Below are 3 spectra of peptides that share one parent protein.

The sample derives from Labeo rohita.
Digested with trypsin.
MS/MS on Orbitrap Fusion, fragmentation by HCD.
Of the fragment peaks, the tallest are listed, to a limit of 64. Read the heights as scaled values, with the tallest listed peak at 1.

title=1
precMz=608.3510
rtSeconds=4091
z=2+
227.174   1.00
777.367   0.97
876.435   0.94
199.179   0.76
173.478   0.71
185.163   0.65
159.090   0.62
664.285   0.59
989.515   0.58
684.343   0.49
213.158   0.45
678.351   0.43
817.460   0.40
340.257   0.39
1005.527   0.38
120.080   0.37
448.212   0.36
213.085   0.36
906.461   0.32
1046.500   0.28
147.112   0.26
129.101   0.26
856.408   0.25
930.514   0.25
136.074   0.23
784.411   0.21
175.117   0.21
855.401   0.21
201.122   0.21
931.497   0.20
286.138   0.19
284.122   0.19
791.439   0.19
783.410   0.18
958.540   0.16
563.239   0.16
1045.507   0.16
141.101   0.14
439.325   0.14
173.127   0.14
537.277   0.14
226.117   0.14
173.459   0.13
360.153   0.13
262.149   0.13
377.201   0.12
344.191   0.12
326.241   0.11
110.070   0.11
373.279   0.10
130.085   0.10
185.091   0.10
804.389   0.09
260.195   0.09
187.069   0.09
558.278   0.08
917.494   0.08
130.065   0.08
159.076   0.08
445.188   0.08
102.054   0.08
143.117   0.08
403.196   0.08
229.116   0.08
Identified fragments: y1 +R = 175.117 | y2 +S = 262.149 | y4 +GE = 448.212 | y5 +D = 563.239 | y6 +T = 664.285 | y7 +L = 777.367 | y8 +V = 876.435 | y9 +I = 989.515 | b2 +LL = 227.174 | b3 +I = 340.257 | b4 +V = 439.325 | a2 = 199.179 | internal LIV = 326.241 | E immonium = 102.054
Plausible peptides:
1. LLIVLTDGESR (prob. 0.99)
Likely co-fragmented peptide: APDFVFYAQR (2+), giving b3 = 284.122 | y4 = 537.277 | y5 = 684.343 | y6 = 783.410 | y8 = 1045.507

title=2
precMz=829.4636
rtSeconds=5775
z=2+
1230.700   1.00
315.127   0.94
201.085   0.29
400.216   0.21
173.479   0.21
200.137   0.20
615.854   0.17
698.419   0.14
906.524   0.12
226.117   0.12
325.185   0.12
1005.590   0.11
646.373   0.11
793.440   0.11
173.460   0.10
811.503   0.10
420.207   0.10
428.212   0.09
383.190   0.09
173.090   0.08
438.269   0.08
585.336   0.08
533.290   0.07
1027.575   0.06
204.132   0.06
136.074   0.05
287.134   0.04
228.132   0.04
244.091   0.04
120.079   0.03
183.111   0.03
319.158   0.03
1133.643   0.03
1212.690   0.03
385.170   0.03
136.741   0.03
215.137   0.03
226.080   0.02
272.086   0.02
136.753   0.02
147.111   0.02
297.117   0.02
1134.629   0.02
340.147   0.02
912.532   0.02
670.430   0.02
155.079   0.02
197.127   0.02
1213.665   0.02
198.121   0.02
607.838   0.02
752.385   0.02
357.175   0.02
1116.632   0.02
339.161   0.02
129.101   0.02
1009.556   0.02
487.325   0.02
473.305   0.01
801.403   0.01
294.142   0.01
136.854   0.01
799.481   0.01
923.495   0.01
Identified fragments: y1 +K = 147.111 | y2 +G = 204.132 | y3 +D = 319.158 | y4 +T = 420.207 | y5 +I = 533.290 | y6 +L = 646.373 | y7 +F = 793.440 | y8 +L = 906.524 | y9 +V = 1005.590 | y10 +Q = 1133.643 | y11 +P = 1230.700 | y11 2+ = 615.854 | b2 +AE = 201.085 | b3 +N = 315.127 | b4 +I = 428.212 | b7 +PQV = 752.385 | y1-H2O = 129.101 | y10-NH3 = 1116.632 | y11-H2O = 1212.690 | y11-NH3 = 1213.665 | b3-H2O = 297.117 | a2 = 173.090 | a3 = 287.134 | a4 = 400.216 | internal IT-H2O = 197.127 | internal PQ-CO = 198.121 | internal NI-CO = 200.137 | internal IT = 215.137 | internal EN-H2O = 226.080 | internal PQ = 226.117 | internal NI = 228.132 | internal EN = 244.091 | internal NIP = 325.185 | internal ENI-H2O = 339.161 | internal ENI = 357.175 | internal IPQV = 438.269 | internal LFLI = 487.325 | internal PQVLF = 585.336 | internal PQVLFL = 698.419 | F immonium = 120.079
Plausible peptides:
1. AENIPQVLFLITDGK (prob. 0.99)

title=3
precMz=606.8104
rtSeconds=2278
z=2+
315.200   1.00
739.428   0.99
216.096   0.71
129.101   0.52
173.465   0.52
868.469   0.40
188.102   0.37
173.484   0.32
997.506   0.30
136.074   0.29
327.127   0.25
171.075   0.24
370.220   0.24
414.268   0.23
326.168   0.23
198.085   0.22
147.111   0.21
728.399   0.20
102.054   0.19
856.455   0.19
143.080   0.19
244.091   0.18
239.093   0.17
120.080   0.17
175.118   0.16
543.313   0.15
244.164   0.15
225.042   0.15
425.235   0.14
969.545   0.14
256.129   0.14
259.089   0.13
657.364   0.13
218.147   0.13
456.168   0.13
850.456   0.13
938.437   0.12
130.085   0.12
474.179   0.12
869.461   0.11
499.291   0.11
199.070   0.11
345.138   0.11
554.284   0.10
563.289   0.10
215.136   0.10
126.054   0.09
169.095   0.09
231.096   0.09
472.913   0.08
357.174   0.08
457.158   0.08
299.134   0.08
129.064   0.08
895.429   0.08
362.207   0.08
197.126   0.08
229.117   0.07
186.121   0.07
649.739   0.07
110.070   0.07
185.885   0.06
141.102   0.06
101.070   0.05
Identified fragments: y1 +K = 147.111 | y2 +A = 218.147 | y3 +P = 315.200 | y4 +V = 414.268 | y5 +E = 543.313 | y7 +PV = 739.428 | y7 2+ = 370.220 | y8 +E = 868.469 | y9 +E = 997.506 | b2 +NT = 216.096 | b3 +E = 345.138 | b4 +E = 474.179 | y1-H2O = 129.101 | y1-NH3 = 130.085 | y8-H2O = 850.456 | b2-H2O = 198.085 | b2-NH3 = 199.070 | b3-H2O = 327.127 | b4-H2O = 456.168 | a2 = 188.102 | internal PA-CO = 141.102 | internal PA = 169.095 | internal PV = 197.126 | internal VE = 229.117 | internal TE = 231.096 | internal EE = 259.089 | internal EPV = 326.168 | internal PVEV = 425.235 | E immonium = 102.054
Plausible peptides:
1. NTEEPVEVPAK (prob. 0.99)

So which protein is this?
Collagen alpha-6(VI) chain-like protein (ROHU_035255, A0A498LQS3).